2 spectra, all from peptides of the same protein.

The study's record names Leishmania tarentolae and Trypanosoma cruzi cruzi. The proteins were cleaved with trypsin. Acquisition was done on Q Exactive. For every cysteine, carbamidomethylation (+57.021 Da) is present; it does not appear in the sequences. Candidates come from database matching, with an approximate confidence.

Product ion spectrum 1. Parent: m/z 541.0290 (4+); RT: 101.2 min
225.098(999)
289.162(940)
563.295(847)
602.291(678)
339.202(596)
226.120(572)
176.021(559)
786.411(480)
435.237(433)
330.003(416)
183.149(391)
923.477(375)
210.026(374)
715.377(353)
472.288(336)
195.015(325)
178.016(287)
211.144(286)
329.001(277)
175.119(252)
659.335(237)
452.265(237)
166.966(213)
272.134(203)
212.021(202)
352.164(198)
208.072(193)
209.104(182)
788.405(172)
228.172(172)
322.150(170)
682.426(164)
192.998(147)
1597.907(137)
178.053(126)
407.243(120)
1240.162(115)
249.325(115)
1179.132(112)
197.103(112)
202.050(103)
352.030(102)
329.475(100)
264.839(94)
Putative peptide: SHPLQPQFGFVHALPTDNR
Confidence in the match: 0.99
Next best: -
Peak labels: 175.12 is y1, 183.15 is int(PL-CO), 197.10 is a2, 209.10 is int(HA), 211.14 is int(PL), 225.10 is b2, 226.12 is int(QP), 272.13 is y2-NH3, 289.16 is y2, 322.15 is b3, 339.20 is int(PLQ), 352.16 is int(FGF), 407.24 is a4, 435.24 is b4, 563.30 is b5, 602.29 is y5, 715.38 is y6, 786.41 is y7, 788.41 is b7, 923.48 is y8

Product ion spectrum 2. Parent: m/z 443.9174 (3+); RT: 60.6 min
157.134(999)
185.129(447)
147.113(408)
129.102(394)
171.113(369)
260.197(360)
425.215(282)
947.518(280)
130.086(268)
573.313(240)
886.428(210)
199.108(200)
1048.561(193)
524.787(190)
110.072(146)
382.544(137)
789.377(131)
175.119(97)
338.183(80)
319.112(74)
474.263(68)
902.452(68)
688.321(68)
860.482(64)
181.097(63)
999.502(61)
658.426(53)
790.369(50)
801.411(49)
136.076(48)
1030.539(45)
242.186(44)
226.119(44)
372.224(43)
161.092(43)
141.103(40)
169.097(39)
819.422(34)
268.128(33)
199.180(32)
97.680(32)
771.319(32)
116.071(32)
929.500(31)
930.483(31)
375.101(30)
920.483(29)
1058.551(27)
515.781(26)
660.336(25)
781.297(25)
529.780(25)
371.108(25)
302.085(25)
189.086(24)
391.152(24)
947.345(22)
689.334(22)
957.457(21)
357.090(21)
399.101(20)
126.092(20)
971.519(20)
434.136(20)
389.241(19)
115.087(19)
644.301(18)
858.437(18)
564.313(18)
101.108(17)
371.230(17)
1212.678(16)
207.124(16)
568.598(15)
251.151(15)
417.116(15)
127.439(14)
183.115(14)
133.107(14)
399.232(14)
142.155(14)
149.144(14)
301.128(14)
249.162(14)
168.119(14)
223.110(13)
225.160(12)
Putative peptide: LAPTSSDRLELK
Confidence in the match: 0.99
Next best: -
Peak labels: 101.11 is imm K, 129.10 is y1-H2O, 130.09 is y1-NH3, 141.10 is int(AP-CO), 147.11 is y1, 157.13 is a2, 161.09 is int(TS-CO), 169.10 is int(AP), 171.11 is int(PT-CO), 181.10 is int(PT-H2O), 185.13 is b2, 189.09 is int(TS), 199.11 is int(PT), 242.19 is y2-H2O, 260.20 is y2, 371.23 is y3-H2O, 382.54 is y10³⁺, 389.24 is y3, 474.26 is y8²⁺, 515.78 is y9-H2O²⁺, 524.79 is y9²⁺, 564.31 is y10-H2O²⁺, 573.31 is y10²⁺, 644.30 is int(PTSSDR), 658.43 is y5, 860.48 is y7, 929.50 is y8-H2O, 930.48 is y8-NH3, 947.52 is y8, 1048.56 is y9

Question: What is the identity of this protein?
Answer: Uncharacterized protein (LtaPh_3662100, A0A640KXH3, Leishmania tarentolae).

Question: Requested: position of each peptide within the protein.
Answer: LAPTSSDRLELK (188-199), SHPLQPQFGFVHALPTDNR (233-251).

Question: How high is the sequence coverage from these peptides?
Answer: 31 of 331 residues (9%).